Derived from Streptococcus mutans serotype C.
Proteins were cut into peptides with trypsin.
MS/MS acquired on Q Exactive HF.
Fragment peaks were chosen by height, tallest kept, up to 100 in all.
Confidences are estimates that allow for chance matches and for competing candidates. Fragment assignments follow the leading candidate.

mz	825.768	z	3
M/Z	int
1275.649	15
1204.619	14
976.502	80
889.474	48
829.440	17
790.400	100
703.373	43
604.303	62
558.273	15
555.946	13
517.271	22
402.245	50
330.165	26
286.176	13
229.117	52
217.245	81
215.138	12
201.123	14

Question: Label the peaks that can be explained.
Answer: 201.123 -> a2 | 215.138 -> int(TI) | 229.117 -> b2 | 286.176 -> int(TAI) | 330.165 -> b3 | 402.245 -> y3 | 517.271 -> y4 | 558.273 -> b5 | 604.303 -> y5 | 703.373 -> y6 | 790.400 -> y7 | 889.474 -> y8 | 976.502 -> y9 | 1204.619 -> y11 | 1275.649 -> y12

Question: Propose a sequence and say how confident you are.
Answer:
  VETIDPLFTAIADLSVSVSDLNR 99%